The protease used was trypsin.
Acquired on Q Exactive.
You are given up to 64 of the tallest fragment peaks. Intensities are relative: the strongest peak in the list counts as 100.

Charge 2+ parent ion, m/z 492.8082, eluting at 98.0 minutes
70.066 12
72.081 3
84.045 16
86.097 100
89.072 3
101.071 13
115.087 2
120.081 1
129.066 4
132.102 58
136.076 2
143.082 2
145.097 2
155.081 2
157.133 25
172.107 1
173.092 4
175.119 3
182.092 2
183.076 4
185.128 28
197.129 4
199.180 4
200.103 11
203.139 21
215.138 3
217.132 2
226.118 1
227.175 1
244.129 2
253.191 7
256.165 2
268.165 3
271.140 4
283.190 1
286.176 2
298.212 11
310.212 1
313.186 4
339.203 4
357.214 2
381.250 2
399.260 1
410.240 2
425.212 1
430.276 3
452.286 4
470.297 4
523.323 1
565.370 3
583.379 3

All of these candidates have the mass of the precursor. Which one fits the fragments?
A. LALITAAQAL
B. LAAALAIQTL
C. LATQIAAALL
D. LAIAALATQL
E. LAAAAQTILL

A - LALITAAQAL. b and y ions matched in the spectrum: 5 for A, 3 for B, 3 for C, 3 for D and 3 for E.

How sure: high, 98%
Peak identities:
* 84.05 = imm(Q-NH3)
* 86.10 = imm(L/I)
* 101.07 = imm(Q)
* 115.09 = internal AA-CO
* 132.10 = y1
* 143.08 = internal AA
* 145.10 = internal TA-CO
* 155.08 = internal TA-H2O
* 157.13 = a2
* 172.11 = internal AQ-CO
* 173.09 = internal TA
* 185.13 = b2
* 197.13 = internal IT-H2O
* 199.18 = internal LI-CO
* 200.10 = internal AQ
* 203.14 = y2
* 215.14 = internal IT
* 226.12 = internal TAA-H2O
* 227.18 = internal LI
* 244.13 = internal TAA
* 268.17 = internal ITA-H2O
* 271.14 = internal AAQ
* 286.18 = internal ITA
* 298.21 = b3
* 313.19 = y3-H2O
* 357.21 = internal ITAA
* 399.26 = internal ALIT
* 565.37 = b6-H2O
* 583.38 = b6